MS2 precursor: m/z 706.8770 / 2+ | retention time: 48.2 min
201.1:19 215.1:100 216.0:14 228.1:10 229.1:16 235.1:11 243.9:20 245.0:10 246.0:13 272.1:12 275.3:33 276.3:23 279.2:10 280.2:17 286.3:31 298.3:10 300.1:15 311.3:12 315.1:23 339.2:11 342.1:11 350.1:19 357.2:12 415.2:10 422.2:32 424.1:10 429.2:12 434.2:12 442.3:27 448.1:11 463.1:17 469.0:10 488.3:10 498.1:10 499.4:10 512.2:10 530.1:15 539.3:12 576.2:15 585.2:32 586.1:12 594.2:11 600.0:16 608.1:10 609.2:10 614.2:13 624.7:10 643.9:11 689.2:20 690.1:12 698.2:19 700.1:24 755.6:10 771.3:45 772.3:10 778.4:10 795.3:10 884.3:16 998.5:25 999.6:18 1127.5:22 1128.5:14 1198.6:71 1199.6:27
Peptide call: TLAENLADYFKK (prob. 0.99)
Modified residues: none
Molecular formula: C65H101N15O20
Precursor error: +3.3 ppm
Share of listed intensity explained: 47%
Cleavages seen: 9 of 11
Neutral mass: 1411.739 Da
Order not fixed by the main ion series: T1-L2
What each peak is: b(2) = 215.1; y(2) = 275.3; b(3) = 286.3; b(4) = 415.2; y(3) = 422.2; b(5)-NH3 = 512.2; y(4) = 585.2; y(4) M+1 = 586.1; y(10)++ = 600.0; y(5) = 700.1; y(6) = 771.3; y(6) M+1 = 772.3; y(7) = 884.3; y(8) = 998.5; y(8) M+1 = 999.6; y(9) = 1127.5; y(9) M+1 = 1128.5; y(10) = 1198.6; y(10) M+1 = 1199.6

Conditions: The origin of the sample is Bacillus subtilis subsp. subtilis NCIB 3610 = ATCC 6051 = DSM 10. Sample conditions: strain: NCIB 3610; material: pellicle biofilm cells; time: 28 h. The sample was digested using trypsin. Fragmentation by HCD. Low-resolution MS/MS; allow 0.5 m/z on fragment masses.